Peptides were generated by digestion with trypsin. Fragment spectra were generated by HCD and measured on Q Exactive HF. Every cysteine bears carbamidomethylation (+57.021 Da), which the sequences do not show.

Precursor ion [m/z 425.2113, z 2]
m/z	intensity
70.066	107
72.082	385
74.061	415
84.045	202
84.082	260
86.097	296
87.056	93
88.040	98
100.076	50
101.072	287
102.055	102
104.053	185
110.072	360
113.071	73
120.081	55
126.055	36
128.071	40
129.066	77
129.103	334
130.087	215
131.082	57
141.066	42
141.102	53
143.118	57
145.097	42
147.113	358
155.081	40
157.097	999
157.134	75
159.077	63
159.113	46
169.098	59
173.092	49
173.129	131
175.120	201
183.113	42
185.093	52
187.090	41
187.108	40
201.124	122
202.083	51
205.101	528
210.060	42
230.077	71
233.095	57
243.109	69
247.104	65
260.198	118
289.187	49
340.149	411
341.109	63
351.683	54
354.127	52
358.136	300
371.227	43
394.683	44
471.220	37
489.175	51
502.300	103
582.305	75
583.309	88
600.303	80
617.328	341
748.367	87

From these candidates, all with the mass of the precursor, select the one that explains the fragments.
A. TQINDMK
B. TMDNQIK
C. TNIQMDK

Candidate B. The number of matched b and y ions is 2 for A, 6 for B and 2 for C.

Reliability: 95%
Identified fragments: y1 at 147.113 | y2 at 260.198 | y4 at 502.300 | y5 at 617.328 | y6 at 748.367 | b2 at 233.095 | y1-H2O at 129.103 | y1-NH3 at 130.087 | y3-NH3 at 371.227 | y5-NH3 at 600.303 | a1 at 74.061 | a2 at 205.101 | internal-DNQ at 358.136 | internal-DNQI at 471.220 | internal-MDNQ at 489.175 | imm Q-NH3 at 84.045 | imm K-NH3 at 84.082 | imm L/I at 86.097 | imm N at 87.056 | imm D at 88.040 | imm Q at 101.072 | imm M at 104.053